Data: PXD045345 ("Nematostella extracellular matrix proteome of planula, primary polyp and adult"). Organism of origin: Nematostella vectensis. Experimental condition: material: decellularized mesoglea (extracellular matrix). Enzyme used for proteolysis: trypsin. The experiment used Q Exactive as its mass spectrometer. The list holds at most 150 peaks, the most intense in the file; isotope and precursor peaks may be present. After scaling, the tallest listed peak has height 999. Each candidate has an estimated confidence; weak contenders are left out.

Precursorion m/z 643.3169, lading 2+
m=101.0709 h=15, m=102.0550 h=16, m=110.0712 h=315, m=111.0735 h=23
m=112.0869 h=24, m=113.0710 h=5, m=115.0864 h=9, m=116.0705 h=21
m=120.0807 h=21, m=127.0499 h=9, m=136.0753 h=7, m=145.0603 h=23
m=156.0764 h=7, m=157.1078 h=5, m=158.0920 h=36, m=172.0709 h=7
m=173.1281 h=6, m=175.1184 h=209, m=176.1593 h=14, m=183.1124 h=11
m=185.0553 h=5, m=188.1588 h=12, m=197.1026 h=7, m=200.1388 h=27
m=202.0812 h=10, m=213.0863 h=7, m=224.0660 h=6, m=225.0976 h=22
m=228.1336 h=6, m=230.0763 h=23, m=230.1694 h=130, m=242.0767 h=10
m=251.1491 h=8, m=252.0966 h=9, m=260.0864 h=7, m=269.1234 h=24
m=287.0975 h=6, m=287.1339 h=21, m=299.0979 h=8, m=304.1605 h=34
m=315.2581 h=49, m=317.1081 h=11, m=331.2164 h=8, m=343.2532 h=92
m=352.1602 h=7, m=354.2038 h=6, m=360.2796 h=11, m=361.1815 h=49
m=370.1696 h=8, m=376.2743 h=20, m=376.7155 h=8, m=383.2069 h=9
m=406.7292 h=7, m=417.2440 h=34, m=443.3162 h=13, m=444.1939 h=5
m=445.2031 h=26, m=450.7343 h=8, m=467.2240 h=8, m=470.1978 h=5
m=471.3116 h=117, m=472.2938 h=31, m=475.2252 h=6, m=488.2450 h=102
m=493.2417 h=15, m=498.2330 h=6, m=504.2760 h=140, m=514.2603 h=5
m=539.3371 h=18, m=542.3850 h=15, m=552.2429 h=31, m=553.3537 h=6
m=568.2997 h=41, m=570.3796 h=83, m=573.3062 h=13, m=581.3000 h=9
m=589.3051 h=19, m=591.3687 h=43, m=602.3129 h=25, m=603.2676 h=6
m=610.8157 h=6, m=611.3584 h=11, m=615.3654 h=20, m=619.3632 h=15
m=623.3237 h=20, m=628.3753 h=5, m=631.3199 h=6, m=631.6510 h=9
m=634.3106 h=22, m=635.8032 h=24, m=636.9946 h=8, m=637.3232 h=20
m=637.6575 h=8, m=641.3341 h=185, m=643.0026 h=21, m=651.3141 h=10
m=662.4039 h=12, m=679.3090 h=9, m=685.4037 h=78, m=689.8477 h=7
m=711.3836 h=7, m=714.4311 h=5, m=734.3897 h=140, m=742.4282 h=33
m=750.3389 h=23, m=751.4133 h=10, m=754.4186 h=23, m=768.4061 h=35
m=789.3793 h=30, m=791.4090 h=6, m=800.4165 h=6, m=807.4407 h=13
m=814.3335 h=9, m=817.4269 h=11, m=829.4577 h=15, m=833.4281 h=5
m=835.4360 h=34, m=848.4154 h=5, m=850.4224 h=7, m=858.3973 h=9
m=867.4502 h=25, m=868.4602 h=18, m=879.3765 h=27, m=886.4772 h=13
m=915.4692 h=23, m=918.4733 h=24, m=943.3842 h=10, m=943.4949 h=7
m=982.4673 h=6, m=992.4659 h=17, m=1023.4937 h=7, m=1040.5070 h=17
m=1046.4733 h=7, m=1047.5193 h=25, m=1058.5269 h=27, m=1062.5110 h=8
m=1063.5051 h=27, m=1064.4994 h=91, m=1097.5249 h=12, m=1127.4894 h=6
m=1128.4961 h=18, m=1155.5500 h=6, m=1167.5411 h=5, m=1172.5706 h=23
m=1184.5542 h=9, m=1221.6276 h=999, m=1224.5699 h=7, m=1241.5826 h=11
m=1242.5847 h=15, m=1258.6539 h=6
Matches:
1. [+229.1629]-LEFDTM[+15.9949]ER - 0.99
Modified residues: a TMT 6/10/11-plex tag on the N-terminus and oxidation on M6; Calculated monoisotopic mass: 1284.6223 Da; Explained intensity: 26%; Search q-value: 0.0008; Species: Nematostella vectensis; Neutral mass: 1284.619 Da; Order not shown by the fragments: none
Matched peaks: Imm-E 102.0550; Imm-R-NH3 112.0869; Imm-F 120.0807; y1-H2O 157.1078; y1-NH3 158.0920; y1 175.1184; tag ion 230.1694; y2-NH3 287.1339; y2 304.1605; a1 315.2581; b1 343.2532; b2 472.2938; y4-CH4SO 488.2450; y4 552.2429; a3 591.3687; y5-CH4SO 603.2676; b3 619.3632; precursor-H2O++ 634.3106; b4 734.3897; y6-CH4SO 750.3389; a5 807.4407; y6 814.3335; b5-H2O 817.4269; b5 835.4360; y7-CH4SO 879.3765; b6-CH4SO 918.4733; y7 943.3842; b6 982.4673; b7-CH4SO 1047.5193